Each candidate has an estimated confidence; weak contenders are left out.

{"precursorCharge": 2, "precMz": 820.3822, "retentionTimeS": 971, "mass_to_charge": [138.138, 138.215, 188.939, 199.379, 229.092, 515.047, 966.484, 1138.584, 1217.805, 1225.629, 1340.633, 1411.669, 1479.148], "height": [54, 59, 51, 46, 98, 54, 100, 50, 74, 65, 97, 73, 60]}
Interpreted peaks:
| m/z | ion |
|---|---|
| 229.092 | b2 |
| 966.484 | y8 |
| 1138.584 | y10 |
| 1225.629 | y11 |
| 1340.633 | y12 |
| 1411.669 | y13 |
Peptide: NNADSTAYQAEQSLK
Assignment confidence: 0.90
Modified residues: none; Intensity explained: 55%; Bond coverage: 5 of 14; Residues whose order the peaks leave open: T6-A7, Y8-K15

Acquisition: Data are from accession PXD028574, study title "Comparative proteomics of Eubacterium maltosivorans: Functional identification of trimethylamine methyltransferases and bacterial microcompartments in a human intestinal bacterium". Sample source (organism): Eubacterium maltosivorans. The sample: material: cells; medium: basal medium with 2.5 g/L peptone and 2.5 g/L yeast extract; time: late exponential phase. Protein digestion was performed with trypsin. The peptide ions were fragmented by HCD; the mass spectrometer was Orbitrap Exploris 480.